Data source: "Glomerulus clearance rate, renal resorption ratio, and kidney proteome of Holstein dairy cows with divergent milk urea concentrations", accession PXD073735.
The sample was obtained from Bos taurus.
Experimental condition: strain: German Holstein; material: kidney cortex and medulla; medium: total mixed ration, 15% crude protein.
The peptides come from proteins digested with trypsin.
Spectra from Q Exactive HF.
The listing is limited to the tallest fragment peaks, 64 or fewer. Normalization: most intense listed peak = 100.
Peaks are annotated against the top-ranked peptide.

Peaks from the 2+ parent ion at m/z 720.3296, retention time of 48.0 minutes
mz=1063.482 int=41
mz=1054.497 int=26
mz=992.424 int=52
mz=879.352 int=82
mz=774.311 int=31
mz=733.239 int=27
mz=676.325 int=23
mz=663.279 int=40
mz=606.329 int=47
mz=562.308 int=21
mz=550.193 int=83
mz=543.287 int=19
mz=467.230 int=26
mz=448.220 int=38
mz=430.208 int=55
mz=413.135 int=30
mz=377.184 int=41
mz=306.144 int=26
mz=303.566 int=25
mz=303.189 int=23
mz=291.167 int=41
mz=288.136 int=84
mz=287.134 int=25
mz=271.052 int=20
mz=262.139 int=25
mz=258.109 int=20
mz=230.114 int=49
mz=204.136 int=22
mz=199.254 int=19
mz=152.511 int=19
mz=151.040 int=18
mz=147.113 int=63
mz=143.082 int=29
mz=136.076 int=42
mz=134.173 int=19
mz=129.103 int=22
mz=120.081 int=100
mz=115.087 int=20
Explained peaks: y1 (147.113), y2 (262.139), y3 (413.135), y4 (550.193), y5 (663.279), y7 (879.352), y8 (992.424), y9 (1063.482), b3 (306.144), b4 (377.184), b5 (448.220), y1-H2O (129.103), y6-H2O (774.311), b3-H2O (288.136), b5-H2O (430.208), b6-H2O (543.287), int AA-CO (115.087), int AA (143.082), Imm-F (120.081)
Peptide: GTFAALSELHC[+47.9847]DK
Conf.: 90%
Modified residues: trioxidation on C11; Monoisotopic mass: 1438.6398 Da; Explained intensity: 63%; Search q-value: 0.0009; Source protein: Hemoglobin subunit beta (HBB, P02070); Protein's organism: Bos taurus; Neutral mass: 1438.645 Da; Residues the ladder does not order: G1-F3, S7-E8